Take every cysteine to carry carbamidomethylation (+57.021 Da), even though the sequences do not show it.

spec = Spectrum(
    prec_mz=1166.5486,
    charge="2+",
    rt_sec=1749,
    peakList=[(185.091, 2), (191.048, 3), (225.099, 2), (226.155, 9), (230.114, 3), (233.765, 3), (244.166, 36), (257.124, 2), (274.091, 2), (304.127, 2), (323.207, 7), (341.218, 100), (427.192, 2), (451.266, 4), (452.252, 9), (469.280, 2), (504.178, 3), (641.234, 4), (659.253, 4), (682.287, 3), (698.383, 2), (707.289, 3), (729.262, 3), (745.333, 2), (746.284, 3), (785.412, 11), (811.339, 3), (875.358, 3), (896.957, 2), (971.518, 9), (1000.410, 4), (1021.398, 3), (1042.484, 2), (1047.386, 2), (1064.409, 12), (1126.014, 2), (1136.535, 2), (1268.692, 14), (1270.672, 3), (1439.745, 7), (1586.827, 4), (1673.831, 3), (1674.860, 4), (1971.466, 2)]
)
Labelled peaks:
internal PS 185.091
b(1) 191.048
internal HS 225.099
y(2)-H2O 226.155
internal TQ 230.114
y(2) 244.166
internal QQ 257.124
y(3)-H2O 323.207
y(3) 341.218
internal TTHS 427.192
y(4)-H2O 451.266
y(4)-NH3 452.252
y(4) 469.280
b(4)-H2O 504.178
b(5)-H2O 641.234
b(5) 659.253
y(6) 698.383
b(6) 746.284
y(7) 785.412
y(17)-H2O^2 896.957
y(9) 971.518
b(9)-CH4SO 1000.410
b(9)-NH3 1047.386
b(9) 1064.409
y(12) 1268.692
y(14) 1439.745
y(15) 1586.827
y(16) 1673.831
Likeliest peptide: [Carbamyl]-M[Oxidation]ETTHSFGNPSISVSTQQPPK [99%]
Modifications: carbamylation on the N-terminus and oxidation on M1
Calculated mass: 2331.0801 Da
Precursor mass error: +1.1 ppm
Backbone bonds with an ion: 11 of 20
Protein: Lipoma-preferred partner (LPP, Q93052)
Location: 23-43
Species: Homo sapiens

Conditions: The analysed material came from Homo sapiens. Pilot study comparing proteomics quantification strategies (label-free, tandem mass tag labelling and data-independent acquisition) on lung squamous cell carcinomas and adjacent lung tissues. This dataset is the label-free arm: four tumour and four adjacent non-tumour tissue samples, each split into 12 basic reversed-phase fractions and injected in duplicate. Conditions of this sample: material: lung tissue; clinical group: adjacent non-tumor lung; method: label-free LC-MS/MS, Q Exactive, basic reversed-phase fractionation; fraction: bRPLC fraction 06. The peptides come from proteins digested with trypsin. Precursors were fragmented using HCD.